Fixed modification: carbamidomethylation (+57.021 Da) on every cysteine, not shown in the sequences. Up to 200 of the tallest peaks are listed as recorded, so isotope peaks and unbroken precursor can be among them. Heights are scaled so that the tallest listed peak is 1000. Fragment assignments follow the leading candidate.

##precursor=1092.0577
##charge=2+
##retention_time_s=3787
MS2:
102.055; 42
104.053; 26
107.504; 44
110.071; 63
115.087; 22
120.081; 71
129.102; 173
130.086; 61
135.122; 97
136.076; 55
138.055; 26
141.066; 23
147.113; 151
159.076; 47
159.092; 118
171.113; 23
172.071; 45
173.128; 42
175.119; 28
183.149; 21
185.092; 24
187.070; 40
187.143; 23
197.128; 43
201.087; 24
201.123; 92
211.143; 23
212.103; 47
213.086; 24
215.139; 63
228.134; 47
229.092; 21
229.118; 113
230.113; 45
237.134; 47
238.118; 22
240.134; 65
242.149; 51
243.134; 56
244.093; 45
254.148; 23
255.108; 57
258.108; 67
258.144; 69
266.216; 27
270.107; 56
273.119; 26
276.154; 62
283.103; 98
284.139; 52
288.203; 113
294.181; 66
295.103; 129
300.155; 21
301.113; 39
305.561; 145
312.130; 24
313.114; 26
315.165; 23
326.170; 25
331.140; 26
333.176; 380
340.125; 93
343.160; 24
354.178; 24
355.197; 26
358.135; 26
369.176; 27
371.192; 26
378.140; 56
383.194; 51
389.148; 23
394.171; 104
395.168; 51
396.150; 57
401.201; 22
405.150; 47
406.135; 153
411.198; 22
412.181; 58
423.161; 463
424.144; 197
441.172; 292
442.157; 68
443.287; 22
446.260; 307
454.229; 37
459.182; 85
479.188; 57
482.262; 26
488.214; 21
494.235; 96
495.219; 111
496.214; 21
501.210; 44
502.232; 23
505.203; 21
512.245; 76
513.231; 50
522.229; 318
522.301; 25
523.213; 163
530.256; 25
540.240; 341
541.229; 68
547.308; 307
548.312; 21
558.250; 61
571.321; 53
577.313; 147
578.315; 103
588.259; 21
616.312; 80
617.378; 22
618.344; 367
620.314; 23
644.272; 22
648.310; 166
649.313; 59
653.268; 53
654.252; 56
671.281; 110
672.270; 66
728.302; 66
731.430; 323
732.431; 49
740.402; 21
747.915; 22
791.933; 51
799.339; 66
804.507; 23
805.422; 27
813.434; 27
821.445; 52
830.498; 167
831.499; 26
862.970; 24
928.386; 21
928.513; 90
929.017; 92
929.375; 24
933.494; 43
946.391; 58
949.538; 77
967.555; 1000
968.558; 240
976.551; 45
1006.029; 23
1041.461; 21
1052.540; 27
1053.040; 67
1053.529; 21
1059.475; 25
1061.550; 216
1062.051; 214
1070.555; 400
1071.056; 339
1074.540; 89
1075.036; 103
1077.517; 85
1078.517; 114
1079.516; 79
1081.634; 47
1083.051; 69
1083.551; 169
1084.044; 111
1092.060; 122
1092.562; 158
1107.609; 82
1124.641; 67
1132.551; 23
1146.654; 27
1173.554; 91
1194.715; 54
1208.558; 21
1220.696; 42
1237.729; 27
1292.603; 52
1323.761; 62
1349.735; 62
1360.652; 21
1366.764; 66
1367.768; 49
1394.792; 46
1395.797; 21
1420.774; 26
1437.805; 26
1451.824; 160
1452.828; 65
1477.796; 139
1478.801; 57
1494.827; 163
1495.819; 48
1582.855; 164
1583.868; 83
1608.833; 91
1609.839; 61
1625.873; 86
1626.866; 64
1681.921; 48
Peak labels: 147.113 y1; 276.154 y2; 333.176 y3; 446.260 y4; 547.308 y5; 618.344 y6; 731.430 y7; 830.498 y8; 967.555 y9; 1124.641 y10; 1237.729 y11; 1366.764 y12; 1437.805 y13; 1494.827 y14; 747.915 y14++; 1625.873 y15; 813.434 y15++; 862.970 y16++; 187.070 b2; 301.113 b3; 358.135 b4; 459.182 b5; 558.250 b6; 946.391 b10; 1059.475 b11; 129.102 y1-H2O; 130.086 y1-NH3; 258.144 y2-H2O; 315.165 y3-H2O; 949.538 y9-H2O; 1107.609 y10-NH3; 1220.696 y11-NH3; 1349.735 y12-NH3; 1420.774 y13-NH3; 1477.796 y14-NH3; 1608.833 y15-NH3; 933.494 y18-NH3++; 283.103 b3-H2O; 340.125 b4-H2O; 441.172 b5-H2O; 442.157 b5-NH3; 540.240 b6-H2O; 541.229 b6-NH3; 671.281 b7-H2O; 672.270 b7-NH3; 728.302 b8-H2O; 799.339 b9-H2O; 928.386 b10-H2O; 1041.461 b11-H2O; 102.055 a1; 159.076 a2; 273.119 a3; 530.256 a6; 1083.051 p-H2O++; 1083.551 p-NH3++; 1092.060 p++; 171.113 int(LG); 172.071 int(GN); 173.128 int(TV-CO); 187.143 int(TL-CO); 197.128 int(TL-H2O); 201.087 int(AE); 201.123 int(TV); 215.139 int(TL); 229.092 int(GNG); 237.134 int(HV); 243.134 int(EL); 258.108 int(GAE); 300.155 int(LGE); 371.192 int(GAEL); 389.148 int(MGAE); 401.201 int(TLGE); 104.053 imm M; 110.071 imm H; 548.312 y5 isotope; 732.431 y7 isotope; 831.499 y8 isotope; 968.558 y9 isotope; 1084.044 p-NH3++ isotope; 1092.562 p++ isotope; 1367.768 y12 isotope; 1478.801 y14-NH3 isotope; 1495.819 y14 isotope; 1609.839 y15-NH3 isotope; 1626.866 y15 isotope
Best match: EGNGTVMGAELR[+0.9840]HVLATLGEK (fairly high)
Mods: citrullination on R12
Formula: C92H155N27O32S
Monoisotopic mass: 2182.1052 Da
Precursor mass error: -2.0 ppm
Intensity explained: 50%
Backbone bonds with an ion: 19 of 20
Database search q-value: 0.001
Protein: Myosin light chain 1/3, skeletal muscle isoform (Myl1, P05977)
Residues: 136-156
Organism: Mus musculus
Order taken from the database: E1-G2

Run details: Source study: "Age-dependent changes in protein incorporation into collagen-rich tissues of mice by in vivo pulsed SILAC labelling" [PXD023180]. In terms of species, the sample is from Mus musculus. The sample: treatment: pulsed SILAC heavy lysine diet. Enzymatic digestion was performed using trypsin. The fragmentation method was HCD.